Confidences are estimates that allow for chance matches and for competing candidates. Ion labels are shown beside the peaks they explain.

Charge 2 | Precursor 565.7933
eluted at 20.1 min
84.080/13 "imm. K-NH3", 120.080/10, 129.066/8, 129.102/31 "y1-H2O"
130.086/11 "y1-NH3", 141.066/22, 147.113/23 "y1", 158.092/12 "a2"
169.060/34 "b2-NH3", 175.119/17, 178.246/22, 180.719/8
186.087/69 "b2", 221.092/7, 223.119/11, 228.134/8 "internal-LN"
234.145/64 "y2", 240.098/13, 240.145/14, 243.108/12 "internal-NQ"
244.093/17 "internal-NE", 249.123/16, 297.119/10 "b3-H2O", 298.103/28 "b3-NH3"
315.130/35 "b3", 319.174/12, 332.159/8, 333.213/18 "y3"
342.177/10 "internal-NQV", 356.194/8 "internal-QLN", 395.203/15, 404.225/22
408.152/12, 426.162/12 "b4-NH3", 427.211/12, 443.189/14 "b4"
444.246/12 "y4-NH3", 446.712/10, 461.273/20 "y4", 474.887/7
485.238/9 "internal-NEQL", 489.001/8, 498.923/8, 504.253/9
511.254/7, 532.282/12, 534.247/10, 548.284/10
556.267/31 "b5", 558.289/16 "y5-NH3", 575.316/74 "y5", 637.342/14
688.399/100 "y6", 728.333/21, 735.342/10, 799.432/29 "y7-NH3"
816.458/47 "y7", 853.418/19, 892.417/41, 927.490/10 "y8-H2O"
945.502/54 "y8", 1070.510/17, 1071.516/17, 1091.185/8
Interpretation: ANEQLNQVSK 0.99
PTMs: none
Molecular formula: C46H79N15O18
Error: -0.6 ppm
Cleavages seen: 8 of 9

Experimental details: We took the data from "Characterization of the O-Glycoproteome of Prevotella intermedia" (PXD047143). The sample analysed here came from Prevotella intermedia ATCC 25611 = DSM 20706. Sample conditions: strain: ATCC 25611. Digestion of the proteins employed trypsin. Source instrument: Orbitrap Fusion Lumos.